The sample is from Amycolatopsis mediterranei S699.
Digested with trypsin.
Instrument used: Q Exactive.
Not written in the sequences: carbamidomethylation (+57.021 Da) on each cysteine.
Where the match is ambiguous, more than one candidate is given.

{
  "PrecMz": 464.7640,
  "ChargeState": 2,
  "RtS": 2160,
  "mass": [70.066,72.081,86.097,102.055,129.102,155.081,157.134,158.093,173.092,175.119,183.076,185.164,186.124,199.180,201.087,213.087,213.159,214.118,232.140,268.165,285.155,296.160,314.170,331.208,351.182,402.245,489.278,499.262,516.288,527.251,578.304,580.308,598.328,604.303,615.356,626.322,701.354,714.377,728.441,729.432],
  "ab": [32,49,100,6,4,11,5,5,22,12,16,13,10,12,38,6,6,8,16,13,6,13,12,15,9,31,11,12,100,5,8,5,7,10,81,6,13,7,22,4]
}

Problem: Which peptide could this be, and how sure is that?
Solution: EAIVNAVGR [high]

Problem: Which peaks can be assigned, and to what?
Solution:
mz,ion
72.081,imm V
86.097,imm L/I
102.055,a1
158.093,y1-NH3
173.092,a2
175.119,y1
183.076,b2-H2O
185.164,internal-IV-CO
186.124,internal-VN-CO
201.087,b2
213.159,internal-IV
214.118,internal-VN
232.140,y2
285.155,internal-VNA
296.160,b3-H2O
314.170,b3
331.208,y3
402.245,y4
499.262,y5-NH3
516.288,y5
580.308,b6-H2O
615.356,y6
728.441,y7

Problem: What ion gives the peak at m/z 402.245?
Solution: The signal at m/z 402.245 corresponds to y4, namely the last 4 residues (AVGR), charge 1+.

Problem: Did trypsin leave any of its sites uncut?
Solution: Missed cleavages: none.

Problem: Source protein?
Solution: Signal transduction protein (RAM_11195, A0A9R0NU73), residues 19 to 27.